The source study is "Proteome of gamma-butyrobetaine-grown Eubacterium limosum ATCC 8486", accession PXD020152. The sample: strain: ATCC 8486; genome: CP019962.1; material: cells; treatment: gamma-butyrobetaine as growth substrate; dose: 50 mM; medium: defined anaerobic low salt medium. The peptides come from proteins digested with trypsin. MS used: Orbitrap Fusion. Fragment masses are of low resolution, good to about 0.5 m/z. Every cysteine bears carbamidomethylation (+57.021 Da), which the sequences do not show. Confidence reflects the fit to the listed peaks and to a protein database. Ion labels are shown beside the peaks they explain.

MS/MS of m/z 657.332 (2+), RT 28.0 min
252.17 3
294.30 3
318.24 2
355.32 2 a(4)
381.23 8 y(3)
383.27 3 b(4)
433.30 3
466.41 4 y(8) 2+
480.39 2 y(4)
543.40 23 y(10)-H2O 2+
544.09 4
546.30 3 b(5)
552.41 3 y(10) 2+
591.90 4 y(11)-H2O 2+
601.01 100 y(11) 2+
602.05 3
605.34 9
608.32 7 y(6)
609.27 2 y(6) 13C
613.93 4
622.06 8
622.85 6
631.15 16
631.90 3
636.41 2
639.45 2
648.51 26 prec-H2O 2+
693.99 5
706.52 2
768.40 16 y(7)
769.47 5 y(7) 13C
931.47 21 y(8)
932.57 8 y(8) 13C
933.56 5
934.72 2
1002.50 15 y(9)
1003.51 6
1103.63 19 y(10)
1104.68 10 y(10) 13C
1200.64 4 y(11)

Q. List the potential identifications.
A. IPTAYCGAVSFK
Assignment confidence: very strong

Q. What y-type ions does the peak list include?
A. y3, y4, y6, y7, y8, y9, y10 and y11.

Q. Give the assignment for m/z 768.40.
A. The m/z 768.40 peak is y(7), meaning the last 7 residues (CGAVSFK), charge 1+.

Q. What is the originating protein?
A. Iron ABC transporter substrate-binding protein (PTZ04_09190, A0ABT5UNB2), residues 203 to 214 (shared; other genes: 2).

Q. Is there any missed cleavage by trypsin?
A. There are none.